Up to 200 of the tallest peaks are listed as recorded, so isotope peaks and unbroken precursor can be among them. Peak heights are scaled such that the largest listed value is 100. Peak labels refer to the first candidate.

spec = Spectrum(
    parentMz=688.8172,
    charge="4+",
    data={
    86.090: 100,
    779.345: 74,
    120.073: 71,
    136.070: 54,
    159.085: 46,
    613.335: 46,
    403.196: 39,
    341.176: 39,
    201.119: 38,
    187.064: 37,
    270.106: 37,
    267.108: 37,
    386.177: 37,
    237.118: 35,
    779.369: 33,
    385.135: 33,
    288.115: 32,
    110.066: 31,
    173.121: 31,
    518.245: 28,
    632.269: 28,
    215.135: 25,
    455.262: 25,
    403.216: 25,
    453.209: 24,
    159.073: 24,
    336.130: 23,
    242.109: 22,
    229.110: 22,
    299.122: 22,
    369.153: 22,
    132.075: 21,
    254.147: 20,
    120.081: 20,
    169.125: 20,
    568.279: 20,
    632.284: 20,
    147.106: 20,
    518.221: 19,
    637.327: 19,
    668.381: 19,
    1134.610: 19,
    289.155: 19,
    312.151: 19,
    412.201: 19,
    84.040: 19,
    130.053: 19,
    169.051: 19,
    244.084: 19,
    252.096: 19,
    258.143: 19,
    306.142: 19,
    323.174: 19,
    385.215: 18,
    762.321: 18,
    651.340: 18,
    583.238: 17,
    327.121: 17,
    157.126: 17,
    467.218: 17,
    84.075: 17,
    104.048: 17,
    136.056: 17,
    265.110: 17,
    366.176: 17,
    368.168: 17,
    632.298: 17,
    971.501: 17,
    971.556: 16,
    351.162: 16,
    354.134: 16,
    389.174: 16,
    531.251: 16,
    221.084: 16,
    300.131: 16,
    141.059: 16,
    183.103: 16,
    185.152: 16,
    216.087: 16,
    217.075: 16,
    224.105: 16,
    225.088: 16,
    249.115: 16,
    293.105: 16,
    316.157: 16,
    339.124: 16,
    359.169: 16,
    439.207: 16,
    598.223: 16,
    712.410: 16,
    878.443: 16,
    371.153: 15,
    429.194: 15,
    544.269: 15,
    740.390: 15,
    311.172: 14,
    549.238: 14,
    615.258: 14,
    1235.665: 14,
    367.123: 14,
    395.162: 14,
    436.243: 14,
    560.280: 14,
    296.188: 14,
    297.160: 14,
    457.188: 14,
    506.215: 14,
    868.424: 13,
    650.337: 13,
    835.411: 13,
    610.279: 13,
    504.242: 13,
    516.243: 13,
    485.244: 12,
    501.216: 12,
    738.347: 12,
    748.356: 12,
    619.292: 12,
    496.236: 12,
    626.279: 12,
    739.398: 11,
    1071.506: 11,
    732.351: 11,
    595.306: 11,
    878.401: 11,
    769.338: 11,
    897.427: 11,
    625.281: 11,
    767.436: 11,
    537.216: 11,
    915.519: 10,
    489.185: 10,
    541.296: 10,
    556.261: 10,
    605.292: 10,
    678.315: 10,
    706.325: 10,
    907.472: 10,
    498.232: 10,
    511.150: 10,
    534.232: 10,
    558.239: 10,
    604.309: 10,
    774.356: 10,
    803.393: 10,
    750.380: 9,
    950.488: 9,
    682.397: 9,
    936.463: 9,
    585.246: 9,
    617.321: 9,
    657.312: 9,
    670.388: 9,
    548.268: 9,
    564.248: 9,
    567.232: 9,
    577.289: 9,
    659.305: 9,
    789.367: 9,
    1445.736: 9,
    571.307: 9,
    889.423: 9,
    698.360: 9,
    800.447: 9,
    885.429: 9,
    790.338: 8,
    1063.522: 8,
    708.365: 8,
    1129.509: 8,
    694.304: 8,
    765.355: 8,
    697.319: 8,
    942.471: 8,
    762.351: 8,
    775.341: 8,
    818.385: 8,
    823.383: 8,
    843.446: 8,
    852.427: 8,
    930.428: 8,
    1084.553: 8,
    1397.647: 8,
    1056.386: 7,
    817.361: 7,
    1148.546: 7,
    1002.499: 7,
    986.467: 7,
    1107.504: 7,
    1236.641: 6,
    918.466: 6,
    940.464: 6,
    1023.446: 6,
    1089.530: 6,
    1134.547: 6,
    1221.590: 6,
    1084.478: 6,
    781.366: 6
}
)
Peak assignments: y6 = 632.27, y7 +F = 779.35, y8 +V = 878.40, y12 = 1397.65, y16+++ = 619.29, b3 +DAT = 288.12, b6 +FGI = 605.29, b12++ = 678.32, y4-NH3 = 386.18, y6-NH3 = 615.26, y7-NH3 = 762.32, b3-H2O = 270.11, imm F = 120.08
Proposed sequence: DATFGIYENTDKGEFWVFNDNGGR (60%)

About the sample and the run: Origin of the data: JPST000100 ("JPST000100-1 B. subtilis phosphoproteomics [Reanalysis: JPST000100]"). Organism: Bacillus subtilis. Experimental condition: extract: phosphopeptide enrichment. Peptides were produced with trypsin as the protease. Recorded on TripleTOF 5600.